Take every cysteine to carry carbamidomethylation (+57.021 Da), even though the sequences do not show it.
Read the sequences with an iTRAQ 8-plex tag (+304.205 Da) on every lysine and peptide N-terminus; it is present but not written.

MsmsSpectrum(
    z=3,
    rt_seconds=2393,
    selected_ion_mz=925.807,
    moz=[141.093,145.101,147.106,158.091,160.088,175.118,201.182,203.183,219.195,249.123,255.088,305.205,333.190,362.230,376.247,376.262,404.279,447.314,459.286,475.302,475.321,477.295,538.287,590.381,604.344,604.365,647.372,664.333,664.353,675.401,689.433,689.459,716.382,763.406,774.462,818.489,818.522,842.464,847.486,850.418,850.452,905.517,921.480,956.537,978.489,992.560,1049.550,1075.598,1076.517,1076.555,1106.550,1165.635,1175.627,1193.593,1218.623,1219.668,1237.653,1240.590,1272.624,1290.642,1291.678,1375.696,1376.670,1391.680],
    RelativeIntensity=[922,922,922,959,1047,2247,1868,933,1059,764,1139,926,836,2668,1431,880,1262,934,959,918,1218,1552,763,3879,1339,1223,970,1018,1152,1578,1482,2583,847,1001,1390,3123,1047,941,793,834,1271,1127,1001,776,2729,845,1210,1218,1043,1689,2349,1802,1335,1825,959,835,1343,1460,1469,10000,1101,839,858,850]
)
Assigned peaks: 175.118 is y1 +R; 333.190 is y3 +AS; 664.353 is y6 +SMI; 763.406 is y7 +V; 850.452 is y8 +S; 921.480 is y9 +A; 978.489 is y10 +G; 1049.550 is y11 +A; 1106.550 is y12 +G; 1193.593 is y13 +S; 1290.642 is y14 +P; 1391.680 is y15 +T; 376.247 is b1 +A; 477.295 is b2 +T; 590.381 is b3 +L; 689.459 is b4 +V; 818.489 is b5 +E; 905.517 is b6 +S; 992.560 is b7 +S; 1237.653 is b10 +TSG; 158.091 is y1-NH3; 1272.624 is y14-H2O; 459.286 is b2-H2O; 1075.598 is b8-H2O; 1219.668 is b10-H2O; 249.123 is int FT
Leading candidate: ATLVESSTSGFTPSGAGASVSMIASR
Probability: 0.99
Modified residues: only the fixed ones
Chemical formula: C110[13C]7H195N32[15N]O42S
Matched intensity: 53%
Bond coverage: 20 of 25
Source protein: Nuclear autoantigenic sperm protein (Nasp, Q99MD9)

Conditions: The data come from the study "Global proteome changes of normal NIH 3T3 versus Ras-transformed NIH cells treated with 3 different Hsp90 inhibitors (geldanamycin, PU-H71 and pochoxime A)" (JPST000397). Source species: Mus musculus. The sample: material: cultured fibroblast cells; time: 24 h treatment; medium: DMEM with 10% fetal bovine serum; mixed in run: normal NIH-3T3 and Ras-transformed NIH-3T3 cells treated with vehicle (DMSO), geldanamycin, PU-H71 or pochoxime A. Proteins were proteolysed with trypsin. MS instrument: TripleTOF 5600.